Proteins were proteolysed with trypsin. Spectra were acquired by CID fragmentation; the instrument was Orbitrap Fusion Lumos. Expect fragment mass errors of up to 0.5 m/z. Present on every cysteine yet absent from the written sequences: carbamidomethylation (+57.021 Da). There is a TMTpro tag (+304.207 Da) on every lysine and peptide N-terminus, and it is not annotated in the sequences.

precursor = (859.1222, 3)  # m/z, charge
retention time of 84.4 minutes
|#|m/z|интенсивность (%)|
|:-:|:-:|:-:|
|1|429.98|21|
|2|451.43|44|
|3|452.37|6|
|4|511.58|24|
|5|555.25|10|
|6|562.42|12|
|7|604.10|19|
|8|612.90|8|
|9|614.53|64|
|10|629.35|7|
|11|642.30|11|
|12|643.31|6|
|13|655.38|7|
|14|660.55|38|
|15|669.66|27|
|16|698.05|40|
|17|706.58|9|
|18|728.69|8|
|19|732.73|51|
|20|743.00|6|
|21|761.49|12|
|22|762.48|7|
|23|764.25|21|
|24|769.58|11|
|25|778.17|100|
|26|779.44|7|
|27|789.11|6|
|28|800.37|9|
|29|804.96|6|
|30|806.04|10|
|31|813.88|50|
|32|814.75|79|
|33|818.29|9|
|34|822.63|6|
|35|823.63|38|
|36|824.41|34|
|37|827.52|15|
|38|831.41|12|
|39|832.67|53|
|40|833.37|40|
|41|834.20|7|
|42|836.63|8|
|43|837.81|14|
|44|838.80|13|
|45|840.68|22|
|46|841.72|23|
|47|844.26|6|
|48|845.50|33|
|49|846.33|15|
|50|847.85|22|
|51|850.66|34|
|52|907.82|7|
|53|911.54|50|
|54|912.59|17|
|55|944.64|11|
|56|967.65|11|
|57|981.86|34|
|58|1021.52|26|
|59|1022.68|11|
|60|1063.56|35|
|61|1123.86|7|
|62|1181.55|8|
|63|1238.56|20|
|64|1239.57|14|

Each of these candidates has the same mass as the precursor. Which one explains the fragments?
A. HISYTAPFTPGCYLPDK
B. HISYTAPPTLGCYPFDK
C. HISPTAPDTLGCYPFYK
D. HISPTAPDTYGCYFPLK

C, HISPTAPDTLGCYPFYK.

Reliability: 99%
Marked peaks: y(4) 2+ 429.98, y(1) 451.43, y(1) isotope 452.37, y(5) 2+ 511.58, b(8) 2+ 562.42, b(9)-H2O 2+ 604.10, b(9) 2+ 612.90, y(2) or a(3) 614.53, b(3) 642.30, b(10)-H2O 2+ 660.55, b(10) 2+ 669.66, b(11) 2+ 698.05, y(3) 761.49, y(3) isotope 762.48, b(12) 2+ 778.17, b(5)-H2O 822.63, y(11) 2+ 833.37, b(5) 840.68, b(13)-H2O 2+ 850.66, b(6) 911.54, b(6) isotope 912.59, y(14) 2+ 967.65, b(15) 2+ 981.86, y(5) 1021.52, y(5) isotope 1022.68, b(8) 1123.86, y(6) 1181.55, y(7) 1238.56, y(7) isotope 1239.57